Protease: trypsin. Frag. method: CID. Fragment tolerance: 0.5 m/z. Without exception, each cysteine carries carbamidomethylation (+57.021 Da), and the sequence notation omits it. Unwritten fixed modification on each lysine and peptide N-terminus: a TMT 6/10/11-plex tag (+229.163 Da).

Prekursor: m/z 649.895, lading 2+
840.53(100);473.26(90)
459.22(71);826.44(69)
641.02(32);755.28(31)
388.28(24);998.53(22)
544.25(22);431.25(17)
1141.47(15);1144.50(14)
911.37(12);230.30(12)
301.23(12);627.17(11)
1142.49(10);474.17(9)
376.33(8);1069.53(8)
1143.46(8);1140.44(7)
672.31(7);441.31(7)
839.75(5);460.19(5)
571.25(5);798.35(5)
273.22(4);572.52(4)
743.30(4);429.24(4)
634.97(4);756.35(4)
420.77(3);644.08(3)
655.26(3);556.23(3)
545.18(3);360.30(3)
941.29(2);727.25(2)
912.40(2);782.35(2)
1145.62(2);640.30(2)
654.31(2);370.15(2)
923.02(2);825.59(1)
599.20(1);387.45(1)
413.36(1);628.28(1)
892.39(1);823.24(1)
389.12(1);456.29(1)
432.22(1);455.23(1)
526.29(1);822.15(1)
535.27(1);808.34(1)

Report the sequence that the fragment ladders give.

Neutral precursor mass: 1297.775 Da, from m/z 649.895 at charge 2+.

y ions, from the C-terminus, starting at water plus a proton (19.018):
y1 376.33: +357.31 = K(+229.16)
y2 473.26: +96.93 = P
y3 544.25: +70.99 = A
y4 672.31: +128.06 = Q
y5 743.30: +70.99 = A
y6 840.53: +97.23 = P
y7 911.37: +70.84 = A
y8 998.53: +87.16 = S
MH+ minus the last y ion: 300.25 = A with the terminal +229.16

b-ion series, N-terminus onward, starting at 1.007 (a proton):
b1 301.23: +300.22 = A with the terminal +229.16
b2 388.28: +87.05 = S
b3 459.22: +70.94 = A
b4 556.23: +97.01 = P
b5 627.17: +70.94 = A
b6 755.28: +128.11 = Q
b7 826.44: +71.16 = A
Interval from the last b ion to the full peptide (MH+ less H2O): 454.33 = a mass that would fit K(+229.16) + P

For the matched peptide, ASAPAQAPK, the calculated mass is 1297.776 Da.

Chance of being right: 99%
Assigned peaks: 273.22 -> a1, 301.23 -> b1, 360.30 -> a2, 376.33 -> y1, 388.28 -> b2, 389.12 -> b2 M+1, 420.77 -> y6^2+, 431.25 -> a3, 441.31 -> b3-H2O, 459.22 -> b3, 460.19 -> b3 M+1, 473.26 -> y2, 474.17 -> y2 M+1, 544.25 -> y3, 545.18 -> y3 M+1, 556.23 -> b4, 627.17 -> b5, 628.28 -> b5 M+1, 641.02 -> p-H2O^2+, 655.26 -> y4-NH3, 672.31 -> y4, 743.30 -> y5, 755.28 -> b6, 756.35 -> b6 M+1, 798.35 -> a7, 826.44 -> b7, 840.53 -> y6, 911.37 -> y7, 912.40 -> y7 M+1, 998.53 -> y8